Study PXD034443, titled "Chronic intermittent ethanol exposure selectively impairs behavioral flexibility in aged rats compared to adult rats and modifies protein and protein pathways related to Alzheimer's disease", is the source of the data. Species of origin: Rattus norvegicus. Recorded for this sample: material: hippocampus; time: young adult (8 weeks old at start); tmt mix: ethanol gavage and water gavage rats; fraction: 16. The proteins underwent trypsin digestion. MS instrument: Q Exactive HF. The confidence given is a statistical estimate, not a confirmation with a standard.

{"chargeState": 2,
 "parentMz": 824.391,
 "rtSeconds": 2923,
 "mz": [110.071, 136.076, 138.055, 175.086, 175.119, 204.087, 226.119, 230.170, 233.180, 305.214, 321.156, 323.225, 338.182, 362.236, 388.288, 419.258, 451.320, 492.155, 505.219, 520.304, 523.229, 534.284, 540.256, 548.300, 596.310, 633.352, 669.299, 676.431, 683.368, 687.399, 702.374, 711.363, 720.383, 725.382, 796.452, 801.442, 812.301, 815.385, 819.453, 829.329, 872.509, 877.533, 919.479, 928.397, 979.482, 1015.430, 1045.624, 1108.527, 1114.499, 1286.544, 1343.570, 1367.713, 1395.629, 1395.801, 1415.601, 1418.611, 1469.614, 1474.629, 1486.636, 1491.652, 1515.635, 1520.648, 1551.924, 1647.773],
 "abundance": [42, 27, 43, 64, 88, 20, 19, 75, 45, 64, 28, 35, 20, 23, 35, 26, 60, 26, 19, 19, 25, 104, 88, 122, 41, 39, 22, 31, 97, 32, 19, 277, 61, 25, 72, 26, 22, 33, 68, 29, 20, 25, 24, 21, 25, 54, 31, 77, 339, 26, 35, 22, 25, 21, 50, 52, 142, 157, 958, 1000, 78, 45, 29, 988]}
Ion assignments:
imm Y: 136.076
y(1): 175.119
intact tag: 305.214
y(2)-NH3: 321.156
y(2): 338.182
b(1): 362.236
b(2): 419.258
internal C(+57.02)EW(+15.99): 492.155
y(3)-NH3: 523.229
b(3): 534.284
y(3): 540.256
b(4): 633.352
y(4): 669.299
b(5)-H2O: 702.374
b(5): 720.383
b(6)-H2O: 801.442
y(5)-NH3: 812.301
prec-H2O 2+: 815.385
b(6): 819.453
y(5): 829.329
y(6): 928.397
b(7): 979.482
y(7): 1015.430
b(8): 1108.527
y(8): 1114.499
y(10): 1286.544
prec: 1647.773
Top hit: (+304.21)-GGDVSVC(+57.02)EW(+15.99)YR
Est. probability: 90%
Competing matches: none
Mods: a TMTpro tag on the N-terminus, carbamidomethylation on C7 and oxidation on W9
Formula: C65[13C]7H107N17[15N]2O23S
Calculated mass: 1646.7683 Da
Cleavages seen: 10 of 10
Measured neutral mass: 1646.767 Da